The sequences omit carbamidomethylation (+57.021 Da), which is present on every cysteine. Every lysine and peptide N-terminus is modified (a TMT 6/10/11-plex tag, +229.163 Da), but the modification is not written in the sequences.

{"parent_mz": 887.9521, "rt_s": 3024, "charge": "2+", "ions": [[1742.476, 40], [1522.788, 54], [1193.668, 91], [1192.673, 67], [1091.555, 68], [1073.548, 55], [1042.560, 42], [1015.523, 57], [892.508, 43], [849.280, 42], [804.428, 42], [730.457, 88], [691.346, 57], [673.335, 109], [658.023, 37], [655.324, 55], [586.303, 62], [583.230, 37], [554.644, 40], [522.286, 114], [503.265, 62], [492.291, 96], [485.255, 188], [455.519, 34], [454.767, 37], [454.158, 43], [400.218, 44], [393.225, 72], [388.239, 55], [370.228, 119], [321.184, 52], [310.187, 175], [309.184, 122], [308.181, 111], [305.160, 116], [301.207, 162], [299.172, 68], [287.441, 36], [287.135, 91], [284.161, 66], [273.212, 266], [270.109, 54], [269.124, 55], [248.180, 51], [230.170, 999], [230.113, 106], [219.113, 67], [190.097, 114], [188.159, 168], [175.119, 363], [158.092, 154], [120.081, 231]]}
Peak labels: {"175.12": "y1", "393.23": "y3", "492.29": "y4", "586.30": "y10^2", "301.21": "b1", "388.24": "b2", "503.27": "b3", "691.35": "b5", "804.43": "b6", "158.09": "y1-NH3", "305.16": "y2-NH3", "370.23": "b2-H2O", "485.26": "b3-H2O", "673.34": "b5-H2O", "1015.52": "b8-H3PO4", "273.21": "a1", "299.17": "int. QGI", "120.08": "imm. F", "230.17": "tag ion"}
Potential peptides:
- ASDTSLT(ph)QGIVAFR - fair, 65%
- AS(ph)DTSLTQGIVAFR - speculative, 25%
- ASDT(ph)SLTQGIVAFR - speculative, 10%
Precursor neutral mass: 1773.890 Da

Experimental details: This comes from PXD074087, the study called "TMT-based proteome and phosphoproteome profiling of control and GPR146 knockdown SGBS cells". Sample origin: Homo sapiens. The study asks how the orphan receptor GPR146 shapes protein abundance and phosphorylation signalling in human SGBS preadipocytes. Control and GPR146 knockdown cells (three replicates each) were multiplexed with TMT6plex and analysed as total proteome input and as TiO2-enriched phosphopeptides, each fractionated by high-pH reversed phase. Sample details: strain: SGBS; material: preadipocyte cells; extract: TiO2-enriched phosphopeptides; multiplexed conditions: control and GPR146 knockdown, 3 replicates each. Protein digestion was performed with trypsin. These are HCD spectra acquired on Orbitrap Fusion Lumos.